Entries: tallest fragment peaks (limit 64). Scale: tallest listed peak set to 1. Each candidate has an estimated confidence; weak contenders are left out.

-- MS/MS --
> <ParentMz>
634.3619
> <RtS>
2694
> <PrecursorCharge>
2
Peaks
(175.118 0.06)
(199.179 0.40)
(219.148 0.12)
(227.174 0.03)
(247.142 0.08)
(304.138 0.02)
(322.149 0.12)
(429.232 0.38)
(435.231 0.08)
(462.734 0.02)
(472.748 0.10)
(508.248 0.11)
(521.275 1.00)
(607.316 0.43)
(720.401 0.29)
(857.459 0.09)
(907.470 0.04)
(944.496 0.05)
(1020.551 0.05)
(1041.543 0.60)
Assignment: LIPSHIVFGER, 0.99
Mods: none
Chemical formula: C59H94N16O15
Precursor error: +0.6 ppm
Bond coverage: 7 of 10
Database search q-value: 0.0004
Observed mass: 1266.709 Da
Explained peaks: y9^2+ = 521.275; y9 = 1041.543; y5 = 607.316; a2 = 199.179; y7^2+ = 429.232; y6 = 720.401; int(PSH) = 322.149; int(VF-CO) = 219.148; y4 = 508.248; y8^2+ = 472.748; y7 = 857.459; int(VF) = 247.142; int(IPSH) = 435.231; y1 = 175.118; y8 = 944.496; b2 = 227.174; int(PSH-H2O) = 304.138

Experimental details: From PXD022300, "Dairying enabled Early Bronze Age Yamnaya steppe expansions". Recorded for this sample: organism: Homo sapiens; material: dental calculus (ancient). The digest was prepared with trypsin. What were the spectra measured on? Q Exactive HF.